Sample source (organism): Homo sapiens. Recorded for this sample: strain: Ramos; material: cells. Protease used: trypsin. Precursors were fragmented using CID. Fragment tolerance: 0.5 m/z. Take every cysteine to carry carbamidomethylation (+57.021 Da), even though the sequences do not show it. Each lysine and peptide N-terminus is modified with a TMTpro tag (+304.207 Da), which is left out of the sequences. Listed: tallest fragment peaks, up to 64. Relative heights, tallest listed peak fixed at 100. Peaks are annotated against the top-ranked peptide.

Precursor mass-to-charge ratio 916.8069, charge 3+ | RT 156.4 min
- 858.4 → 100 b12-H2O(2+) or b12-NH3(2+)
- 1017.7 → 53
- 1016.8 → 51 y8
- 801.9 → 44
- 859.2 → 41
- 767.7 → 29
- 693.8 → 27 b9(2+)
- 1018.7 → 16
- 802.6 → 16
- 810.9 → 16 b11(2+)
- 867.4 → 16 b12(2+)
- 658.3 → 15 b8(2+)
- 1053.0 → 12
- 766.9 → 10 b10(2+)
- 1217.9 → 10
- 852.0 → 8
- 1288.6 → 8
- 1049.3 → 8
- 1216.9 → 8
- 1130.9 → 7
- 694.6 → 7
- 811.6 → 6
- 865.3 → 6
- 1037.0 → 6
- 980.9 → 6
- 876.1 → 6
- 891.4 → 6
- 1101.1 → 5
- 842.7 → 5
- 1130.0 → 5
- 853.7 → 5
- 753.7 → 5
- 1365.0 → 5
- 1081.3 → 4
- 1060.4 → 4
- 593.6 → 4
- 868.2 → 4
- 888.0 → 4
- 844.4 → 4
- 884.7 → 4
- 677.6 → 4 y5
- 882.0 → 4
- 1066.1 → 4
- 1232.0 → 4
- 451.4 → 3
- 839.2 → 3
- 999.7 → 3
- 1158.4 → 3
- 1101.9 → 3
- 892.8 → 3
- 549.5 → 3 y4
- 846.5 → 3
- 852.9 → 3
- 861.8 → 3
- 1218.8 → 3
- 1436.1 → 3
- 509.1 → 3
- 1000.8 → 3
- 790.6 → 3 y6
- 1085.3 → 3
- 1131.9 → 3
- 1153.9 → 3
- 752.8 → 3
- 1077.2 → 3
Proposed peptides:
1. EHEIGEWEAFSLPELQNFLR (99%)
Mods: only the fixed ones | Calculated monoisotopic mass: 2747.3880 Da | Backbone bonds with an ion: 8 of 19 | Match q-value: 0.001 | Species: Homo sapiens | Order not fixed by the main ion series: E1-E8, P13-E14, N17-R20